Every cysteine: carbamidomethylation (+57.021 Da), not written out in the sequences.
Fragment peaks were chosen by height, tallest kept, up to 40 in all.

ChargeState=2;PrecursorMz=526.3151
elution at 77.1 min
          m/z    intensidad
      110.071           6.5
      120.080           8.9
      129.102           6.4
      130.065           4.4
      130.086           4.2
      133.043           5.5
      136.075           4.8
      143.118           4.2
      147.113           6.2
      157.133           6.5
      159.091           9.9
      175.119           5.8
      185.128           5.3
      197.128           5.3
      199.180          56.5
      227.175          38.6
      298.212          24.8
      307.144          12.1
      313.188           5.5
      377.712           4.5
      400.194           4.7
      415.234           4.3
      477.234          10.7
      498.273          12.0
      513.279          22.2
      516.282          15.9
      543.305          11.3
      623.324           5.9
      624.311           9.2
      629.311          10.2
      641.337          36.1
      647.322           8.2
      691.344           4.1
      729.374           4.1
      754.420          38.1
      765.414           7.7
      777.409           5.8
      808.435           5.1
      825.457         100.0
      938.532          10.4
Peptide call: LLALQLD(-h2o)QR
Assignment confidence: 90%
Elemental formula: C47H82N14O13; Theoretical neutral mass: 1050.6186 Da; Error: -2.8 ppm; Bond coverage: 6 of 8; Protein's organism: Homo sapiens
Fragment ions: 175.12 y1, 400.19 y3, 513.28 y4, 641.34 y5, 754.42 y6, 377.71 y6^2+, 825.46 y7, 227.18 b2, 298.21 b3, 623.32 y5-18, 624.31 y5-17, 808.44 y7-17, 199.18 a2, 157.13 internal LA-28, 185.13 internal LA, 313.19 internal ALQ

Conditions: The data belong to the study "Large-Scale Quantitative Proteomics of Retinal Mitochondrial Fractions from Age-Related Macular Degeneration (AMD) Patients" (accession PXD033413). Sample: Homo sapiens. Conditions of this sample: material: retinal pigment epithelium, organelle-enriched fraction; clinical group: early AMD (Minnesota Grading System stage 2). The digesting enzyme was trypsin. MS instrument: Orbitrap Fusion Lumos.